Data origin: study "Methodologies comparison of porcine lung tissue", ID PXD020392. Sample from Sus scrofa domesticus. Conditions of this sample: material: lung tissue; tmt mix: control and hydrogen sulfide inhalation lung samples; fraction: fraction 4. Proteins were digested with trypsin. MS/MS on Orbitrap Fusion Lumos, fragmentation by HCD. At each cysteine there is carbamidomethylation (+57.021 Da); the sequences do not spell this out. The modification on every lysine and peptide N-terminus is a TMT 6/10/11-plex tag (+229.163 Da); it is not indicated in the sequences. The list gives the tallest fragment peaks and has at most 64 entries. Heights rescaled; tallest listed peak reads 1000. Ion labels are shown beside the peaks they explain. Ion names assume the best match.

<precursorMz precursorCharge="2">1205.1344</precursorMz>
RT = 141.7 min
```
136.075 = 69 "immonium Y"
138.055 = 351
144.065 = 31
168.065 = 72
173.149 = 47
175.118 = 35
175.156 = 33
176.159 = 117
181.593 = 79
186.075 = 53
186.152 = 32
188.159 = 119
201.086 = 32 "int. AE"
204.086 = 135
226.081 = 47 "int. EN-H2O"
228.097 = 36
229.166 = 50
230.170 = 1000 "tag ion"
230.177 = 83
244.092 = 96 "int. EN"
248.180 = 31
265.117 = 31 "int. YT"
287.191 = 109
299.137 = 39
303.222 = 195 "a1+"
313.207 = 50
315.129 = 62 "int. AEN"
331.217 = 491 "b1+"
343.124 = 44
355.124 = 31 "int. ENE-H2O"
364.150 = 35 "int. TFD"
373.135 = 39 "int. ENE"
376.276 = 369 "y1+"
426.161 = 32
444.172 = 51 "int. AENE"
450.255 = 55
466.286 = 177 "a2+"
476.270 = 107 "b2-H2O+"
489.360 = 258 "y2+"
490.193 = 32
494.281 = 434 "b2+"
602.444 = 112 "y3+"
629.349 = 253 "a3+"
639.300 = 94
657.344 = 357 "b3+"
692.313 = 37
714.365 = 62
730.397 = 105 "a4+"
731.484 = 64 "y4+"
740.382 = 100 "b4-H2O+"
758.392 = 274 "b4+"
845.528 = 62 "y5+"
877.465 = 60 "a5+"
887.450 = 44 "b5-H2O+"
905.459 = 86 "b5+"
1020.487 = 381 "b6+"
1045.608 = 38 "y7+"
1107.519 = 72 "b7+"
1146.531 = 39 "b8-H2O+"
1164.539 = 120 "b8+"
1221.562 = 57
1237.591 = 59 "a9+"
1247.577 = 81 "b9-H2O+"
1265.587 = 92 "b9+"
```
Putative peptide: TYYTFDSGTVAENEILK
Posterior probability: 99%
Elemental formula: C104[13C]8H171N21[15N]2O35; Calculated mass: 2408.2517 Da; Precursor mass error: +1.1 ppm; Bonds covered: 15 of 16; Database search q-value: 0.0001; Order not fixed by the main ion series: A11-E12